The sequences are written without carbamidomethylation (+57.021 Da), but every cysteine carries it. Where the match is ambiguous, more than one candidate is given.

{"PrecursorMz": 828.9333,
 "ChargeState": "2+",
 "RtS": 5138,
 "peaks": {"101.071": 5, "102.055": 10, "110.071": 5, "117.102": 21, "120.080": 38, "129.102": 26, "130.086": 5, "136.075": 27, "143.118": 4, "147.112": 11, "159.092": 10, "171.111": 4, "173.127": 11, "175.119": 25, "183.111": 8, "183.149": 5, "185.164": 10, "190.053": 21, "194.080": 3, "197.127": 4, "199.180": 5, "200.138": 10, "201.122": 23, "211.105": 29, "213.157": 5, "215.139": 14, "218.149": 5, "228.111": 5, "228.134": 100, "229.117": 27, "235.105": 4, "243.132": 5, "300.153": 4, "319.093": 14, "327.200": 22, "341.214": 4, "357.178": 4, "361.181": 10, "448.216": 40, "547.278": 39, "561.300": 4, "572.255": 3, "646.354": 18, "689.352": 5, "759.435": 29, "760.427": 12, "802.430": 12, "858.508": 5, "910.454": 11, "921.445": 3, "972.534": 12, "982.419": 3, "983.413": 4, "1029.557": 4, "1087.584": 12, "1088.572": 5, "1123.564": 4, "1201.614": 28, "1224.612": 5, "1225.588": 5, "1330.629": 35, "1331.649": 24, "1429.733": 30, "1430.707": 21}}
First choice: VQVENDNVLVVSGER
Confidence in the match: 0.99
Alternatives: none
Calculated mass: 1655.8479 Da | Precursor error: +2.5 ppm | Explained intensity: 52% | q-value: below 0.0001 | Order taken from the database: V1-Q2, G13-E14
Identified fragments: y1 (175.119), y3 (361.181), y4 (448.216), y5 (547.278), y6 (646.354), y7 (759.435), y8 (858.508), y9 (972.534), y10 (1087.584), y11 (1201.614), y13 (1429.733), b2 (228.134), b3 (327.200), b2-17 (211.105), a2 (200.138), int VE-28 (201.122), int VE (229.117), int QVE (357.178), immonium Q (101.071), immonium E (102.055)

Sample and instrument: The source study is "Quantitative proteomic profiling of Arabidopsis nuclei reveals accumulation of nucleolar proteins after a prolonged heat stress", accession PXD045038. The sample originates from Arabidopsis thaliana. The sample: strain: Col-0; material: seedling nuclei; time: 15-day-old seedlings; medium: MS medium with 1% sucrose; extract: nuclear protein extract. Digestion enzyme: trypsin. Which instrument? Q Exactive Plus.